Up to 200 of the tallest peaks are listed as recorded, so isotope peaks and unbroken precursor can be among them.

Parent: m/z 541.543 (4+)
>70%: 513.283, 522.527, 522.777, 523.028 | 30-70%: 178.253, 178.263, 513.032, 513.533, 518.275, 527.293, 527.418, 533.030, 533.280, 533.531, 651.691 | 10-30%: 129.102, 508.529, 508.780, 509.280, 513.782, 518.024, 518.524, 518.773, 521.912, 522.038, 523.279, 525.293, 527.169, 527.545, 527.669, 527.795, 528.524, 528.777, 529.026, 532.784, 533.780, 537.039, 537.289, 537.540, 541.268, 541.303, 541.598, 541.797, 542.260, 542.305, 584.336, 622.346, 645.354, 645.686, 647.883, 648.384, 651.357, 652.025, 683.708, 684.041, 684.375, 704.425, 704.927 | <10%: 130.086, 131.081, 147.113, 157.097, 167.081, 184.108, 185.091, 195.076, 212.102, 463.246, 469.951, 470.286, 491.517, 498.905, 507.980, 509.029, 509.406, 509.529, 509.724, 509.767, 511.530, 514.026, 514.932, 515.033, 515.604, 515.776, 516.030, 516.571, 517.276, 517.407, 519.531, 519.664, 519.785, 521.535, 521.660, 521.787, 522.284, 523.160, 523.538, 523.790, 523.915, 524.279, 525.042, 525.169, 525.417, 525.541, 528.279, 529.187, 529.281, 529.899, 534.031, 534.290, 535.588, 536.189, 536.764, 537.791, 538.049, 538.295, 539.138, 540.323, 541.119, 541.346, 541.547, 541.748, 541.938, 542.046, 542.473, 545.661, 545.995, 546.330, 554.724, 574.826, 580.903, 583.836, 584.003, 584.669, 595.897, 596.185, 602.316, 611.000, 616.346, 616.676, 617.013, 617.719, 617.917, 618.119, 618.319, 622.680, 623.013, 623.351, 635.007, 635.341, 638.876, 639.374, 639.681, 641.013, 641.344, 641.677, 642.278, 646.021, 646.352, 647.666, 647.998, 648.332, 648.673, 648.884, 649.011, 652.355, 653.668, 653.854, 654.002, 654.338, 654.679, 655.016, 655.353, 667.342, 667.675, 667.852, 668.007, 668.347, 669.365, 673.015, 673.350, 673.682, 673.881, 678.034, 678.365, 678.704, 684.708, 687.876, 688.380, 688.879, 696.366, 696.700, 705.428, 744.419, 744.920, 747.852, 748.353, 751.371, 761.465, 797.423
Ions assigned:
m/z 129.102: y1-H2O
m/z 130.086: y1-NH3
m/z 147.113: y1
m/z 184.108: a2
m/z 195.076: b2-NH3
m/z 212.102: b2
m/z 463.246: y8++
m/z 469.951: y12+++
m/z 470.286: y12+++ iso1
m/z 513.032: y18++++
m/z 513.283: y18++++ iso1
m/z 513.533: y18++++ iso2
m/z 513.782: y18++++ iso3
m/z 527.293: y9++
m/z 529.187: b5
m/z 537.039: precursor-H2O++++
m/z 537.289: precursor-NH3++++
m/z 537.540: precursor-NH3++++ iso1
m/z 537.791: precursor-NH3++++ iso2
m/z 541.547: precursor++++
m/z 545.661: y14+++
m/z 545.995: y14+++ iso1
m/z 546.330: y14+++ iso2
m/z 574.826: y10-H2O++
m/z 583.836: y10++
m/z 584.003: y15+++
m/z 584.336: y15+++ iso1
m/z 584.669: y15+++ iso2
m/z 622.346: y16+++
m/z 622.680: y16+++ iso1
m/z 623.013: y16+++ iso2
m/z 623.351: y16+++ iso3
m/z 638.876: y11-H2O++
m/z 639.374: y11-H2O++ iso1
m/z 647.883: y11++
m/z 648.384: y11++ iso1
m/z 648.884: y11++ iso2
m/z 651.357: y17+++
m/z 651.691: y17+++ iso1
m/z 652.025: y17+++ iso2
m/z 652.355: y17+++ iso3
m/z 669.365: y5
m/z 673.015: b18+++
m/z 673.350: b18+++ iso1
m/z 673.682: b18+++ iso2
m/z 683.708: y18+++
m/z 684.041: y18+++ iso1
m/z 684.375: y18+++ iso2
m/z 684.708: y18+++ iso3
m/z 704.425: y12++
m/z 704.927: y12++ iso1
m/z 705.428: y12++ iso2
m/z 797.423: y7
Possible peptides:
#1 NPSDDNILKIKQGAKEQHK: 99%
Modified residues: none; Chemical formula: C92H155N29O31; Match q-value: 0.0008; From protein: Plexin-D1 (PLXND1, Q9Y4D7); Residues: 258-276; Protein's organism: Homo sapiens; Measured neutral mass: 2162.143 Da

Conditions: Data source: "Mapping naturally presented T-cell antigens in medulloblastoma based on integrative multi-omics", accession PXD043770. The sample derives from Homo sapiens. Was there a digestion step? No, the peptides were measured without protease treatment. For these measurements the instrument was Orbitrap Fusion Lumos and fragmentation was done by HCD.